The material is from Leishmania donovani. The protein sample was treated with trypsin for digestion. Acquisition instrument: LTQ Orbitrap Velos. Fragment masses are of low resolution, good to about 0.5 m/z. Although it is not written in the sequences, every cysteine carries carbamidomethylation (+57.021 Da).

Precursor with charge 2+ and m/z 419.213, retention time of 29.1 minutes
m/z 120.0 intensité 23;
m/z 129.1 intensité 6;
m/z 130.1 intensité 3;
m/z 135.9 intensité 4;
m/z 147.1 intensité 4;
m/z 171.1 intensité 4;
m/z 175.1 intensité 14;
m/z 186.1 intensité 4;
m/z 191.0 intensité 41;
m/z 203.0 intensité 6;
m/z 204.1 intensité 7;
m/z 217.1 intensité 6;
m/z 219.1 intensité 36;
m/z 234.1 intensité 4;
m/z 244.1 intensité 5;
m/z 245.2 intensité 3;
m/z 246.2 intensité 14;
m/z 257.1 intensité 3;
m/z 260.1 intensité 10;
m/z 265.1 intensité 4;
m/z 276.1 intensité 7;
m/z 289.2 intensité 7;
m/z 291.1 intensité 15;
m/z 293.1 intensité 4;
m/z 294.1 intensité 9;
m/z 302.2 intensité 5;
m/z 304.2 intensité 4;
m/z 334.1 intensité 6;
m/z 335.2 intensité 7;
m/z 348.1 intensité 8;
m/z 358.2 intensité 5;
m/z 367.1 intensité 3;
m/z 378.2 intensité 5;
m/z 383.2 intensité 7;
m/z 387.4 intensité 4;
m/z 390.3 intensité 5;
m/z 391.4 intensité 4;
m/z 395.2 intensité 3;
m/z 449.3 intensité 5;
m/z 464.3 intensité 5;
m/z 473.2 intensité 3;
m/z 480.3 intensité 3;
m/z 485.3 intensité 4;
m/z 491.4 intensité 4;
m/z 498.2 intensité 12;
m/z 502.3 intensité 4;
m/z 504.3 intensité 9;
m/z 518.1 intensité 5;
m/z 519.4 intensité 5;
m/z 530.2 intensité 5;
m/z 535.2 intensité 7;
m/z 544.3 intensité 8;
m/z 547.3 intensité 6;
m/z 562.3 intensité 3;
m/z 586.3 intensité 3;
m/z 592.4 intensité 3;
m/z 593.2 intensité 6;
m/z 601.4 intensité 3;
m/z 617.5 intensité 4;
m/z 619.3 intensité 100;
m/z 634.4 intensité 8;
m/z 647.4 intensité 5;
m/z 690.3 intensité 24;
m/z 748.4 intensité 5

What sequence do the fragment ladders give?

The neutral mass is 836.411 Da for the 2+ precursor at m/z 419.213.

Beginning at water plus a proton (19.018), read the y ions from the C-terminus:
y1 147.1: +128.1 = K/Q
y2 204.1: +57.0 = G
y3 291.1: +87.0 = S
y5 504.3: +213.2 = a gap, perhaps G + R, or N + V
y6 619.3: +115.0 = D
y7 690.3: +71.0 = A
Subtract the last y ion from the whole peptide (MH+): 147.1 = F

b series, reading in from the N-terminus, initial value a proton (1.007):
b2 219.1: +218.1 = a gap, perhaps A + F, or A + M(+15.99), or M + S
b3 334.1: +115.0 = D
b5 547.3: +213.2 = a gap, perhaps G + R, or N + V
b6 634.4: +87.1 = S
Beyond the last b ion, up to the whole peptide (MH+, less water): 185.0 = a gap, perhaps A + N, or G + K/Q

Partial sequence: FAD[213.2]SG(K/Q).

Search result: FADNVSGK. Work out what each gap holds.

213.2: NV, 213.111 by calculation
Peptide mass: 836.403 Da (calculated).

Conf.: near certain
Peak labels: 147.1 is y1 | 204.1 is y2 | 291.1 is y3 | 504.3 is y5 | 619.3 is y6 | 690.3 is y7 | 219.1 is b2 | 334.1 is b3 | 547.3 is b5 | 634.4 is b6 | 129.1 is y1-H2O | 186.1 is y2-H2O | 601.4 is y6-H2O | 530.2 is b5-NH3 | 191.0 is a2